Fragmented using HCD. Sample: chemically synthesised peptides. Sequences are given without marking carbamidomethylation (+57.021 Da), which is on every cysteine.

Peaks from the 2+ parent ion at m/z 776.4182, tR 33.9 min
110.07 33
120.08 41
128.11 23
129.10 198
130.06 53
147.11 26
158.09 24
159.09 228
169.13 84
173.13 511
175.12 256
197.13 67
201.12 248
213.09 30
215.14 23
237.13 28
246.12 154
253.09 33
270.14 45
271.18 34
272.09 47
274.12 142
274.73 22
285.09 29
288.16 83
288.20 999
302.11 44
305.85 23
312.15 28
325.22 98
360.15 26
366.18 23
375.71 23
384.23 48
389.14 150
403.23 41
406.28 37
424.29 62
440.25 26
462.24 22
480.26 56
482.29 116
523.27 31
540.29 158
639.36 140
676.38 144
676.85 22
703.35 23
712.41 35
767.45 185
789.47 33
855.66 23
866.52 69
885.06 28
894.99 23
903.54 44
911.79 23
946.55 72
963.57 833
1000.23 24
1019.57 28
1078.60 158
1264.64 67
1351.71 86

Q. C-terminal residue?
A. R = arginine.

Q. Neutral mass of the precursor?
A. In daltons, 1550.822, from (m/z − 1.00728) × 2.

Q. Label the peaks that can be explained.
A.
mz,ion
175.12,y1
288.20,y2
403.23,y3
540.29,y4
639.36,y5
767.45,y6
384.23,y6++
866.52,y7
963.57,y8
482.29,y8++
1078.60,y9
1351.71,y11
201.12,b2
288.16,b3
1264.64,b11
158.09,y1-NH3
271.18,y2-NH3
523.27,y4-NH3
375.71,y6-NH3++
946.55,y8-NH3
270.14,b3-H2O
173.13,a2
169.13,internal-PV-CO
197.13,internal-PV
213.09,internal-DP
237.13,internal-VH
246.12,internal-SW-CO
253.09,internal-HD
274.12,internal-SW
302.11,internal-WD
312.15,internal-DPV
325.22,internal-PVK
366.18,internal-HDI
389.14,internal-SWD
424.29,internal-PVKV
480.26,internal-KVHD
676.38,internal-PVKVHD
110.07,imm. H
159.09,imm. W

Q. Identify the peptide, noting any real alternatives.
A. SISWDPVKVHDIR [99%]

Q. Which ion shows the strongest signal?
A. m/z 288.20 is y2: the last 2 residues (IR), charge 1+.

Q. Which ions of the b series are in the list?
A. b2, b3 and b11.

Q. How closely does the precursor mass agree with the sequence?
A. Calculated m/z: 776.4175; error: +0.9 ppm.

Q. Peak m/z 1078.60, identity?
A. The peak at m/z 1078.60 is the ion y9, which here means the last 9 residues (DPVKVHDIR), charge 1+.